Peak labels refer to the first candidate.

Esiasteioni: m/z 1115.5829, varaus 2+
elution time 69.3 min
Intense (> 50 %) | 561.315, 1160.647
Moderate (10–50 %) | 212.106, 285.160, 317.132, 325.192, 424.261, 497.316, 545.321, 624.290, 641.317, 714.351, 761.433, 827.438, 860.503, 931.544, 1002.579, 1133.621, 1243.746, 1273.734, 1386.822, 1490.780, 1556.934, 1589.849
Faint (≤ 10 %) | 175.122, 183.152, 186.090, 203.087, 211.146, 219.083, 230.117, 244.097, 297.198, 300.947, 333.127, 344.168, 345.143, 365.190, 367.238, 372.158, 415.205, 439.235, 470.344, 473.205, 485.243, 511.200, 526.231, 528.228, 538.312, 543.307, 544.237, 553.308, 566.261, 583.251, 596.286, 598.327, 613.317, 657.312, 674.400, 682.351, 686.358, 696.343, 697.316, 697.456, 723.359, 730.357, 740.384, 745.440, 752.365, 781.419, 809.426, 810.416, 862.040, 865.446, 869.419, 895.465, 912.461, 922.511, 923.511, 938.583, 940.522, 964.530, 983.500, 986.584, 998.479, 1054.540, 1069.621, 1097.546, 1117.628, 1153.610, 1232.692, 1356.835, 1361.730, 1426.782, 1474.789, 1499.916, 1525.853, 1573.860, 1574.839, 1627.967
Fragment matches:
ion	m/z
y3+ +M(+15.99)AK	365.190
y5+ +PV	561.315
y6+ +I	674.400
y7+ +S	761.433
y8+ +V	860.503
y9+ +A	931.544
y10+ +A	1002.579
y11+ +M	1133.621
y12+ +V	1232.692
y13+ +E	1361.730
y14+ +E	1490.780
y15+ +V	1589.849
b2+ +MA	203.087
b3+ +N	317.132
b5+ +PN	528.228
b6+ +I	641.317
b7+ +V	740.384
b9+ +EE	998.479
b10+ +V	1097.546
y5-CH4SO+	497.316
y10-CH4SO+	938.583
y11-CH4SO+	1069.621
y14-CH4SO+	1426.782
y15-CH4SO+	1525.853
b5-NH3+	511.200
b6-NH3+	624.290
b7-NH3+	723.359
a6+	613.317
internal PNI	325.192
internal PVM(+15.99)	344.168
internal PVM(+15.99)A	415.205
internal PNIV	424.261
internal NPNI	439.235
internal PNIVE	553.308
internal PNIVEE	682.351
Peptide call: MANPNIVEEVMAAVSIPVM(+15.99)AK, very high, 99%
Error: +13.7 ppm
Backbone bonds with an ion: 15 of 20
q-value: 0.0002
Protein: Pyridoxal 5'-phosphate synthase subunit PdxS (pdxS, A0A1D2KR74)
Residues: 62-82

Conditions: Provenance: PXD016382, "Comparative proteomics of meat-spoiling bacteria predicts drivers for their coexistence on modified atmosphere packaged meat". The sample: material: bacterial cells; medium: meat simulation medium; time: exponential growth phase. Enzyme used for proteolysis: trypsin. How were the spectra acquired? On Q Exactive HF-X, using HCD.